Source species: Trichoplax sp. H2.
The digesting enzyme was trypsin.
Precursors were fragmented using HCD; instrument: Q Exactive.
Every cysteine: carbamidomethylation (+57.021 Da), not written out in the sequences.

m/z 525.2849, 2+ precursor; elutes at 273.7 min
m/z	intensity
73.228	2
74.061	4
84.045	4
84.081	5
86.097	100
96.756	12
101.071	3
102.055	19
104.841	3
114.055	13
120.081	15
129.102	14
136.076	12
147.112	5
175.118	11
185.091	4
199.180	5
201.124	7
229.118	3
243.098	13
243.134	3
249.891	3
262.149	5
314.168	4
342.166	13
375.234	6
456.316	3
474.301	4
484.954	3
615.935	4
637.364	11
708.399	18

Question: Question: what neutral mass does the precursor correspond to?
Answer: 1048.555 Da = 2 × (m/z − 1.00728).

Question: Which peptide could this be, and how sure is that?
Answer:
  [Acetyl]-AEVAYVLSR (0.99)

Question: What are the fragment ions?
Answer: 84.045 = imm. E-H2O, 86.097 = imm. L/I, 102.055 = imm. E, 114.055 = b1, 136.076 = imm. Y, 175.118 = y1, 201.124 = internal-LS, 229.118 = internal-EV, 243.098 = b2, 262.149 = y2, 314.168 = a3, 342.166 = b3, 375.234 = y3, 474.301 = y4, 637.364 = y5, 708.399 = y6

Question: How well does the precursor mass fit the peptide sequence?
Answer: theoretical_mz=525.2849; error=-0.1 ppm.

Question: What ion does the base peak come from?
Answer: Peak m/z 86.097 -> imm. L/I: the immonium ion of leucine or isoleucine.

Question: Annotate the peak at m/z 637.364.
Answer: The ion y5 gives the peak at m/z 637.364; it corresponds to the last 5 residues (YVLSR), charge 1+.

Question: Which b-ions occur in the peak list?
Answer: b1, b2 and b3.